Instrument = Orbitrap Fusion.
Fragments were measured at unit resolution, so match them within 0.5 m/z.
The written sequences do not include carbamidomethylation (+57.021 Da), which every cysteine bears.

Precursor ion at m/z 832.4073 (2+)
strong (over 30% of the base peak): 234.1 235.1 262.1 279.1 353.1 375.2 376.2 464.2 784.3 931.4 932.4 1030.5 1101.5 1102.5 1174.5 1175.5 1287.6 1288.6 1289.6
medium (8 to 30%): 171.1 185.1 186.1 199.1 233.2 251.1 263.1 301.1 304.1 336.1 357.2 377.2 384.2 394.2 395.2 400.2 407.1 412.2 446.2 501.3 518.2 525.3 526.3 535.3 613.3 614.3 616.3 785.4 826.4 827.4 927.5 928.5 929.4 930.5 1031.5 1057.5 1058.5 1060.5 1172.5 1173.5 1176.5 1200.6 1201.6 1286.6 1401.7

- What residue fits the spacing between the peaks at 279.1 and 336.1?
  Observed 57.0, residue mass 57.0, matched to glycine (G).

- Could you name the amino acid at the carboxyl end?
  Residue: lysine (K).

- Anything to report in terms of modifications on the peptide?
  Yes, report a heavy SILAC label on K15.

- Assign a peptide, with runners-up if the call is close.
  YDGQVAVFGSDLQEK(+8)
Conf.: 99%
Alternatives: n/a

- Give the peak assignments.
  251.1 a2, 279.1 b2, 336.1 b3, 394.2 y3-H2O, 395.2 y3-NH3, 412.2 y3, 446.2 b4-H2O, 464.2 b4, 525.3 y4, 526.3 y4 iso1, 535.3 a5, 616.3 b6-H2O, 784.3 y7, 785.4 y7 iso1, 931.4 y8, 932.4 y8 iso1, 1030.5 y9, 1031.5 y9 iso1, 1101.5 y10, 1102.5 y10 iso1, 1200.6 y11, 1201.6 y11 iso1